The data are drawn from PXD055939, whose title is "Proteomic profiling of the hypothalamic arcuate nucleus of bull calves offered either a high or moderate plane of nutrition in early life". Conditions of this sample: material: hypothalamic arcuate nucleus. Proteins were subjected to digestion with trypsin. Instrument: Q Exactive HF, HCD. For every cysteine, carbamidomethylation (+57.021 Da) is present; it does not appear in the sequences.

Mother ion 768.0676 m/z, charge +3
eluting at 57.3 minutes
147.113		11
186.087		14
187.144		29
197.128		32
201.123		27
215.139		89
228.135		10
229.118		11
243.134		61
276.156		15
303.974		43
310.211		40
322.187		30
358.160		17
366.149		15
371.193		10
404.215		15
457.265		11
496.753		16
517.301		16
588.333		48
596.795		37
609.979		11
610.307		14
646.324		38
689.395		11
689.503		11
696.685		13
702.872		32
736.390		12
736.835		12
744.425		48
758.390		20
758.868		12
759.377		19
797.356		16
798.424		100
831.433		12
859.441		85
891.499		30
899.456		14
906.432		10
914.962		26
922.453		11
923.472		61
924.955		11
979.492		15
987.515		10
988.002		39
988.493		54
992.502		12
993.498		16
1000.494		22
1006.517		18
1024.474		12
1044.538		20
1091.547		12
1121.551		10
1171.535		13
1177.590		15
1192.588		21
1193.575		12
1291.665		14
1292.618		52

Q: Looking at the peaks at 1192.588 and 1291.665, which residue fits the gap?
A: The separation is 99.077, consistent with valine (V) at residue mass 99.068.

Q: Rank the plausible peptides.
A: LTLEQGQQLVAEGHPGAGQAAAR (very high)

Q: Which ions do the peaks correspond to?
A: y9+ = 798.424; y11+ = 992.502; y11++ = 496.753; y12+ = 1121.551; y13+ = 1192.588; y13++ = 596.795; y14+ = 1291.665; y14++ = 646.324; y15++ = 702.872; y18++ = 859.441; y19++ = 923.472; y20++ = 988.002; y21++ = 1044.538; b2+ = 215.139; b4+ = 457.265; b20++ = 993.498; y16-NH3++ = 758.390; y19-NH3++ = 914.962; y20-NH3++ = 979.492; b2-H2O+ = 197.128; b3-H2O+ = 310.211; a2+ = 187.144; int(QG) = 186.087; int(LEQ) = 371.193
Likely co-fragmented peptide: IEDGNDFGVAIQEK [z=2] - y1+ = 147.113; b2+ = 243.134; y2+ = 276.156; b3+ = 358.160; y3+ = 404.215; y4+ = 517.301; y5+ = 588.333; y7+ = 744.425; y8+ = 891.499; y9+ = 1006.517; y11+ = 1177.590; y12+ = 1292.618